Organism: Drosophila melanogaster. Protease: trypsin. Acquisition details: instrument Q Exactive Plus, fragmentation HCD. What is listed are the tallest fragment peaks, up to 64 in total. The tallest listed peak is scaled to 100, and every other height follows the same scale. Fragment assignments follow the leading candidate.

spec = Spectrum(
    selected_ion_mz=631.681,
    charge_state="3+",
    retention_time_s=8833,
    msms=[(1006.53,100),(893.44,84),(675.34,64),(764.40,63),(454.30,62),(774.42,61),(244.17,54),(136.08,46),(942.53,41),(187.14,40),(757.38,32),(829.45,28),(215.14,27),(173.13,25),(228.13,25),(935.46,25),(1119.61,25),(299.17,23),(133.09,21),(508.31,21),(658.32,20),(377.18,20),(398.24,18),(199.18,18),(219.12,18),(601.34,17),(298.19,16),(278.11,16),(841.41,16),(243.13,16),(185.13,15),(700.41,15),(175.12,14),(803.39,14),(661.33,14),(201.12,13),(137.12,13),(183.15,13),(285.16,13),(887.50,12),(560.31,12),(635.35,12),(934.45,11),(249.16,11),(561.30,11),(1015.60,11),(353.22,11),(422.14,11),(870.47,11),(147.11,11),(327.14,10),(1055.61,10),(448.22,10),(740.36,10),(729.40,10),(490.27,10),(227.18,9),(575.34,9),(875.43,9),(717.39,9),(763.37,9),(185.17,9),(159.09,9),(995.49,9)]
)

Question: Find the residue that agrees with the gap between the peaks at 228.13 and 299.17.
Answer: Here the gap is 71.04, a match for alanine (A) with its residue mass of 71.04.

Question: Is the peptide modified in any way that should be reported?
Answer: Yes. Modification list: oxidation on M12.

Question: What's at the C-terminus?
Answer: Residue: lysine (K).

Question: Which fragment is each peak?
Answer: 147.11 (y1), 244.17 (y2), 454.30 (y4), 601.34 (y5), 764.40 (y6), 893.44 (y7), 1006.53 (y8), 1119.61 (y9), 560.31 (y9^2), 228.13 (b2), 299.17 (b3), 398.24 (b4), 561.30 (b5), 675.34 (b6), 774.42 (b7), 887.50 (b8), 700.41 (y6-CH4SO), 829.45 (y7-CH4SO), 875.43 (y7-H2O), 942.53 (y8-CH4SO), 1055.61 (y9-CH4SO), 658.32 (b6-NH3), 757.38 (b7-NH3), 870.47 (b8-NH3), 199.18 (LL-CO internal), 215.14 (LE-CO internal), 227.18 (LL internal), 243.13 (LE internal), 278.11 (YN internal), 285.16 (NAV internal), 377.18 (VYN internal), 448.22 (NAVY internal), 490.27 (YNVL internal), 136.08 (imm(Y))

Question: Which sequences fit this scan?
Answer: {"INAVYNVLLEYM[Oxidation]PLPK": "99%"}